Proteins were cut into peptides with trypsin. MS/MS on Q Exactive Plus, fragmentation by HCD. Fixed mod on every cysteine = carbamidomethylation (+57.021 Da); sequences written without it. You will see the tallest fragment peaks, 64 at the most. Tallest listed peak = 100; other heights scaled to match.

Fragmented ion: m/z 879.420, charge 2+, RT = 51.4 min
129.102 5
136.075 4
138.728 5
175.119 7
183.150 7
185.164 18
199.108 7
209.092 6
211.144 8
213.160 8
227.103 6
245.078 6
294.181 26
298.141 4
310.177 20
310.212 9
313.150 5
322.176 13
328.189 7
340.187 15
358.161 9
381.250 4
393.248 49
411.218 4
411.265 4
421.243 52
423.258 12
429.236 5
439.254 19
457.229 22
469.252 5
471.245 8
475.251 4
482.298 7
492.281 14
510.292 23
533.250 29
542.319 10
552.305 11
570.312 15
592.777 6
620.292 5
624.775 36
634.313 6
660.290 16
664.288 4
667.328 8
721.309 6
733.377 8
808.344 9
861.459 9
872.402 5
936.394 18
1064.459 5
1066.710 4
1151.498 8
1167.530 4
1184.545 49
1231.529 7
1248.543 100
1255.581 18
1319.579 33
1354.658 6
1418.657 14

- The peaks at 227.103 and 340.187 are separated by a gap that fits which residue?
  The gap comes to 113.084. The residue that fits is leucine or isoleucine (L/I), residue mass 113.084.

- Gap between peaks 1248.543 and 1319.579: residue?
  That is a gap of 71.036, so it matches alanine (A) (residue mass 71.037).

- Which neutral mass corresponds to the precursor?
  From (m/z − 1.00728) × 2 we get 1756.825 Da.

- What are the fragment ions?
  175.119  y1
183.150  internal PI-CO
185.164  internal IV-CO
199.108  a2
209.092  b2-H2O
211.144  internal PI
213.160  internal IV
227.103  b2
310.212  internal PIV
313.150  internal PSQ
322.176  b3-H2O
340.187  b3
381.250  internal PIVA
421.243  b4-H2O
439.254  b4
469.252  y4-CH4SO
482.298  a5
492.281  b5-H2O
510.292  b5
533.250  y4
592.777  y12-CH4SO++
624.775  y12++
660.290  y13++
664.288  y5
721.309  y6
808.344  y7
872.402  y9-CH4SO
936.394  y9
1064.459  y10
1151.498  y11
1184.545  y12-CH4SO
1231.529  y12-NH3
1248.543  y12
1255.581  y13-CH4SO
1319.579  y13
1354.658  y14-CH4SO
1418.657  y14

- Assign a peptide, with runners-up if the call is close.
  EPIVAPSQGASGMPM[+15.9949]NR
Confidence: 98%

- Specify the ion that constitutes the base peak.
  The ion y12 gives the peak at m/z 1248.543; it corresponds to the last 12 residues (PSQGASGMPMNR), charge 1+.

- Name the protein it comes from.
  MI domain-containing protein (AXG93_960s1220, A0A176VG49), residues 569 to 585.

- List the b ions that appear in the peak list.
  b2, b3, b4 and b5.

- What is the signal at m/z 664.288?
  m/z 664.288 corresponds to y5, i.e. the last 5 residues (MPMNR), charge 1+.